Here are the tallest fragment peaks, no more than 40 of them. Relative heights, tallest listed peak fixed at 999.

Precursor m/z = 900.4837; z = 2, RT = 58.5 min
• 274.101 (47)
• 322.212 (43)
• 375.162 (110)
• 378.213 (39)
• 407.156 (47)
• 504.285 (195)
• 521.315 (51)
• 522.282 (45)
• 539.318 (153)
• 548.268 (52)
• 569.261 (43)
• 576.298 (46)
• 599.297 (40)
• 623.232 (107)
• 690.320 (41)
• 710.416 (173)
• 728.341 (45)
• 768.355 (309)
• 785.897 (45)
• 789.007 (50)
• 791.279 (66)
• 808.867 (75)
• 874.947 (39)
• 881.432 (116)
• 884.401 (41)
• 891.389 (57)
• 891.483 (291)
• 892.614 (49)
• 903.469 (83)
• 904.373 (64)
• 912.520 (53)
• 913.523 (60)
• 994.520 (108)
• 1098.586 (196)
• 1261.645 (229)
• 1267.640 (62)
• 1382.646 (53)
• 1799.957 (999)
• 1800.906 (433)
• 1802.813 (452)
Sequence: QPITVYGETTPNPAALK
How sure: 0.90
Elemental formula: C81H130N20O26 | Monoisotopic mass: 1798.9465 Da | Backbone bonds with an ion: 4 of 16 | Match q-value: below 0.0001 | Protein: Fe-S cluster biogenesis protein NfuA, 4Fe-4S-binding domain (SAMN05444388_101237, A0A1M5G3D3) | Neutral mass: 1798.953 Da
Interpreted peaks:
m/z 1799.957: precursor
m/z 891.483: precursor-H2O^2
m/z 1261.645: y_12
m/z 1098.586: y_11
m/z 710.416: y_7
m/z 539.318: b_5
m/z 913.523: y_9 13C
m/z 912.520: y_9
m/z 521.315: b_5-H2O
m/z 522.282: b_5-NH3

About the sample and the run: Species: Flavobacterium johnsoniae. Recorded for this sample: medium: CYE medium. Enzymatic digestion was performed using trypsin. For these measurements the instrument was timsTOF Pro.